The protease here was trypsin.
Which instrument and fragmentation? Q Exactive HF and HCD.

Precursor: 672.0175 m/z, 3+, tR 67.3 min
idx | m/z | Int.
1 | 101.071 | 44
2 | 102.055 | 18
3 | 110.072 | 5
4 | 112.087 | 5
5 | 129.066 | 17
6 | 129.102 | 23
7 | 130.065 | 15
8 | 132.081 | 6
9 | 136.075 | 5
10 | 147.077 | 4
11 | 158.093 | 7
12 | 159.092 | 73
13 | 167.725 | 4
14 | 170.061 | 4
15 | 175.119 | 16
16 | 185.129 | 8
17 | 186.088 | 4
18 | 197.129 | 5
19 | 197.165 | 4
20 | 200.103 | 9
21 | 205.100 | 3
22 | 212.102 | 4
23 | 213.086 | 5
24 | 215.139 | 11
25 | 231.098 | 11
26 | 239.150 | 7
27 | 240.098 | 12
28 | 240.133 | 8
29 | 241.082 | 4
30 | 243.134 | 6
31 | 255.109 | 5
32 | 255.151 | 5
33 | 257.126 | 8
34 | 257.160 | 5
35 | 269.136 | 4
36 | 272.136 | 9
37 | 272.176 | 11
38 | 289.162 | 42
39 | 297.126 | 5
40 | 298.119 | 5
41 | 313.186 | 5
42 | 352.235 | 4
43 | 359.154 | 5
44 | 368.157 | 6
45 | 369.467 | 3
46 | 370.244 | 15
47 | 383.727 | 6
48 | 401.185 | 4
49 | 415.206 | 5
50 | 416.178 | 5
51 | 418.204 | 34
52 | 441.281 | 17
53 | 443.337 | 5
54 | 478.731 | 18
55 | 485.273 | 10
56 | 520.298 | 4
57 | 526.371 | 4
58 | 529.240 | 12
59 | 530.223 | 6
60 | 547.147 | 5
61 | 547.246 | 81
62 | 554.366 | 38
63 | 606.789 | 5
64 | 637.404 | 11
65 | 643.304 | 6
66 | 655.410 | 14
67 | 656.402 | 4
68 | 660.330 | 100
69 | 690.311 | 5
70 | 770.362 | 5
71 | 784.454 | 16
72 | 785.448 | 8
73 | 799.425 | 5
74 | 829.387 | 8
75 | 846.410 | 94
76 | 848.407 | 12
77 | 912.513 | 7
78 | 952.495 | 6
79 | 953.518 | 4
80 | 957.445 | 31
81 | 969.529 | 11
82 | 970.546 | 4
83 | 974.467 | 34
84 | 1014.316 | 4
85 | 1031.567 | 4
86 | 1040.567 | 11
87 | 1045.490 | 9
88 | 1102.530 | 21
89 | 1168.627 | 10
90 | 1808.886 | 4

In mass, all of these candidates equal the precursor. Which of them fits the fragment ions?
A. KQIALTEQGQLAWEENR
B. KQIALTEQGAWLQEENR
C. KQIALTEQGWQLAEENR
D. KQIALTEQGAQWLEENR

Option D: KQIALTEQGAQWLEENR. Matched ions (b and y): 15 for A, 17 for B, 15 for C and 19 for D.

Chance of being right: 99%
Annotated peaks: 101.071: immonium Q, 102.055: immonium E, 112.087: immonium R-NH3, 129.066: int. GA, 158.093: y(1)-NH3+, 159.092: immonium W, 175.119: y(1)+, 185.129: int. IA, 186.088: int. QG, 197.129: int. LT-H2O, 200.103: int. AQ, 213.086: int. TE-H2O, 215.139: int. LT, 231.098: int. TE, 239.150: b(2)-H2O+, 240.133: b(2)-NH3+, 243.134: int. LE, 257.126: int. QGA, 257.160: b(2)+, 272.136: y(2)-NH3+, 289.162: y(2)+, 313.186: int. QIA, 352.235: b(3)-H2O+, 359.154: int. TEQ, 370.244: b(3)+, 383.727: b(7)-H2O++, 416.178: int. TEQG, 418.204: y(3)+, 441.281: b(4)+, 478.731: y(7)-H2O++, 485.273: b(9)++, 526.371: a(5)+, 529.240: y(4)-H2O+, 530.223: y(4)-NH3+, 547.246: y(4)+, 554.366: b(5)+, 606.789: y(10)-H2O++, 637.404: b(6)-H2O+, 643.304: y(5)-NH3+, 655.410: b(6)+, 660.330: y(5)+, 784.454: b(7)+, 829.387: y(6)-NH3+, 846.410: y(6)+, 912.513: b(8)+, 957.445: y(7)-NH3+, 969.529: b(9)+, 974.467: y(7)+, 1040.567: b(10)+, 1102.530: y(9)+, 1168.627: b(11)+